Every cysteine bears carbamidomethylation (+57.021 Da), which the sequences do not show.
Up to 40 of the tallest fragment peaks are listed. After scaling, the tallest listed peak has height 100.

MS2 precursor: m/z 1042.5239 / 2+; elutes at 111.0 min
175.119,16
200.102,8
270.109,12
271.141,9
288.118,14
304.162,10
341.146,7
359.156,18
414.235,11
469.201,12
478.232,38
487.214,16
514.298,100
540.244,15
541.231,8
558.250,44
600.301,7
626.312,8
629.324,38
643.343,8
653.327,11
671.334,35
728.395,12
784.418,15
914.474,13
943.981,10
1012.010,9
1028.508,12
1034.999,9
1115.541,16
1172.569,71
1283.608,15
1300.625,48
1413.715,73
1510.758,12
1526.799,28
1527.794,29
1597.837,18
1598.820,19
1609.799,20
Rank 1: ASEAQAILQGSNWVDPIER
How sure: confident, 99%
Lower-ranked matches: none close
Formula: C90H142N26O31; Theoretical neutral mass: 2083.0334 Da; Precursor error: -0.1 ppm; Intensity explained: 84%; Bonds covered: 15 of 18; Neutral mass: 2083.033 Da
Annotation: y4 at 514.298; y12 at 1413.715; y10 at 1172.569; y11 at 1300.625; b6 at 558.250; y5 at 629.324; b7 at 671.334; y13 M+1 at 1527.794; y13 at 1526.799; y14 at 1597.837; b4 at 359.156; y1 at 175.119; b5 at 487.214; y9 at 1115.541; b6-H2O at 540.244; b8 at 784.418; y11-NH3 at 1283.608; b3 at 288.118; y7 at 914.474; y6 at 728.395; y8 at 1028.508; b5-H2O at 469.201; b3-H2O at 270.109; b7-H2O at 653.327; y2 at 304.162; int. AQA at 271.141; a7 at 643.343; b6-NH3 at 541.231; int. AQ at 200.102; b4-H2O at 341.146

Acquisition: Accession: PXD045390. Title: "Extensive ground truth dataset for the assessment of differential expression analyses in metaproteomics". Proteolysis was carried out with trypsin. Which instrument and fragmentation? Orbitrap Exploris 480 and HCD.